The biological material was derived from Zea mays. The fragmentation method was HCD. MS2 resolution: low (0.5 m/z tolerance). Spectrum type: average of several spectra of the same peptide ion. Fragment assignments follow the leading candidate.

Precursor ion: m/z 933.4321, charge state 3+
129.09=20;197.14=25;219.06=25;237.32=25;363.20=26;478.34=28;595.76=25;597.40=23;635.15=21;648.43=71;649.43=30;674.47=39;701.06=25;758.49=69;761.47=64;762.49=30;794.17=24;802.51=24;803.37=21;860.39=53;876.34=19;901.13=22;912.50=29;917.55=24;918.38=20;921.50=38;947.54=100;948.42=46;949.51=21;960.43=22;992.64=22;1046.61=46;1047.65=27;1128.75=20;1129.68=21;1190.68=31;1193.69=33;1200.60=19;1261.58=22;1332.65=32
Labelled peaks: 947.54 y9 | 648.43 y6 | 761.47 y7 | 860.39 y8 | 948.42 y9 iso1 | 1046.61 y10 | 674.47 b6 | 1193.69 y11 | 1332.65 b13 | 1190.68 b11 | 762.49 y7 iso1 | 649.43 y6 iso1 | 478.34 y4 | 1047.65 y10 iso1 | 363.20 y3 | 595.76 b11++ | 802.51 b7 | 917.55 b8 or b18-H2O++ | 597.40 y11++ | 1261.58 b12 | 129.09 y1-H2O
Best match: LRGEAM(ox)QDASDAAN(deam)SAM(ox)VSVIGLDSEK
Match probability: 99%
Formula: C112H188N32O47S2
Monoisotopic mass: 2797.2746 Da
Backbone bonds with an ion: 13 of 26